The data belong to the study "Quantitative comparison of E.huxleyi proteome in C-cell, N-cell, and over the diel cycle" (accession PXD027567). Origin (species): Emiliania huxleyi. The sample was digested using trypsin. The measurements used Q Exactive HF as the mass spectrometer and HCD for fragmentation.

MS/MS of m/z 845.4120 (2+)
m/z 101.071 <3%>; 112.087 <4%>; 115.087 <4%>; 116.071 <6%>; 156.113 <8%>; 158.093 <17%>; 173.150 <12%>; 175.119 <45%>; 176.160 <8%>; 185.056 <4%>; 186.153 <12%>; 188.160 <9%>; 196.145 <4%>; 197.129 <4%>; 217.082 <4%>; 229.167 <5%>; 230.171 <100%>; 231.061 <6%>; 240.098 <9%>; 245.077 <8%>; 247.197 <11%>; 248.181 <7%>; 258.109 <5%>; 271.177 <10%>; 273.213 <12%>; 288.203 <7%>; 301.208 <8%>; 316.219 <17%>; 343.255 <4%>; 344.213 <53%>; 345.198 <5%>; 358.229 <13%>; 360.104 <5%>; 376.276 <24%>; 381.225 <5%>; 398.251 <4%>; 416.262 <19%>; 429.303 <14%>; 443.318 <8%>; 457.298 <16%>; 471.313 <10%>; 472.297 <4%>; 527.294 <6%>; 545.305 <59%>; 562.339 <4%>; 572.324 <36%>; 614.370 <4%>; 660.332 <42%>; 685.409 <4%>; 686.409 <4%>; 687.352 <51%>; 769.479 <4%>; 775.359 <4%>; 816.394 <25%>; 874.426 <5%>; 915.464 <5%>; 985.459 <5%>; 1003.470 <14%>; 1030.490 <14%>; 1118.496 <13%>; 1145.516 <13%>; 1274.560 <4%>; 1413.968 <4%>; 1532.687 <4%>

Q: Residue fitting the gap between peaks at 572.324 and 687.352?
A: Taking the difference yields 115.028, in agreement with aspartate (D), residue mass 115.027.

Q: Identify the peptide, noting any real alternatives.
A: {"[+229.1629]-NLDDEVDDEQLR": "99%"}

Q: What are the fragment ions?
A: 101.071 -> immonium Q; 112.087 -> immonium R-NH3; 158.093 -> y1-NH3; 175.119 -> y1; 217.082 -> internal-DE-CO; 230.171 -> tag ion; 231.061 -> internal-DD; 240.098 -> internal-EQ-H2O; 245.077 -> internal-DE; 258.109 -> internal-EQ; 271.177 -> y2-NH3; 288.203 -> y2; 316.219 -> a1; 344.213 -> b1; 360.104 -> internal-DDE; 398.251 -> y3-H2O; 416.262 -> y3; 429.303 -> a2; 457.298 -> b2; 527.294 -> y4-H2O; 545.305 -> y4; 572.324 -> b3; 660.332 -> y5; 687.352 -> b4; 775.359 -> y6; 816.394 -> b5; 874.426 -> y7; 915.464 -> b6; 985.459 -> y8-H2O; 1003.470 -> y8; 1030.490 -> b7; 1118.496 -> y9; 1145.516 -> b8; 1274.560 -> b9

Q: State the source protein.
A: Polyadenylate-binding protein (PABP1, R1DHZ4), residues 296 to 307; it is shared, with other genes numbering 1.

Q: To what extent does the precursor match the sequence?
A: From the calculated m/z, 845.4101, an error of +2.3 ppm follows.

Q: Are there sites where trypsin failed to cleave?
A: Zero.